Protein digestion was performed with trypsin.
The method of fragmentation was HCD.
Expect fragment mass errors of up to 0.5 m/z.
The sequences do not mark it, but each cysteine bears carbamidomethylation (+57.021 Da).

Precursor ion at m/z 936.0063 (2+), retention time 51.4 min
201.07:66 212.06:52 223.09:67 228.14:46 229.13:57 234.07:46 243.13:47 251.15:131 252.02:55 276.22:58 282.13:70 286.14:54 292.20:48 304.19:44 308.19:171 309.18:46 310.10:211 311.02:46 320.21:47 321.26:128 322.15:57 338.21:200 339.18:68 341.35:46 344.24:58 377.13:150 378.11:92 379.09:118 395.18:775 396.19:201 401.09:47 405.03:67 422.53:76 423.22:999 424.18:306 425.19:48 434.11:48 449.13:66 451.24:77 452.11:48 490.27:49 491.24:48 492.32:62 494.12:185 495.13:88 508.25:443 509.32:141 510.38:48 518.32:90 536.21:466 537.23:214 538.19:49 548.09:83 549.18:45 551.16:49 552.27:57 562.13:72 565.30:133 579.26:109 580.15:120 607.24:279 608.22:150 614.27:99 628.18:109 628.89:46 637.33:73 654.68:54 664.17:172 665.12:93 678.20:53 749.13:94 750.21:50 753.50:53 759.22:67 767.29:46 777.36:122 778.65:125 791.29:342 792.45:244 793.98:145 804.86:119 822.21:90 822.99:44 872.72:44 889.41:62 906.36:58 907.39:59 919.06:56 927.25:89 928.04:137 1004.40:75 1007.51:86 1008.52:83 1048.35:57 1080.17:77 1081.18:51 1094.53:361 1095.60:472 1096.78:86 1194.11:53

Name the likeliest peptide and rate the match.
IDGHLAGLSTDLINIYR, 99%

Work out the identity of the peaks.
201.07 = a2+ | 229.13 = b2+ | 286.14 = b3+ | 320.21 = y2-H2O+ | 338.21 = y2+ | 395.18 = a4+ | 405.03 = b4-H2O+ | 423.22 = b4+ | 424.18 = b4+ isotope | 434.11 = y3-NH3+ | 451.24 = y3+ | 508.25 = a5+ | 518.32 = b5-H2O+ | 536.21 = b5+ | 537.23 = b5+ isotope | 548.09 = y9++ or y4-NH3+ | 565.30 = y4+ | 579.26 = a6+ | 607.24 = b6+ | 664.17 = b7+ | 665.12 = b7+ isotope | 678.20 = y5+ | 777.36 = b8+ | 791.29 = y6+ | 822.21 = y15++ | 889.41 = y7-NH3+ | 906.36 = y7+ | 927.25 = prec-H2O++ | 1007.51 = y8+ | 1094.53 = y9+

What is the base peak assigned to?
m/z 423.22 corresponds to b4+, i.e. the first 4 residues (IDGH), charge 1+.

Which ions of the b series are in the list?
b2, b3, b4, b5, b6, b7 and b8.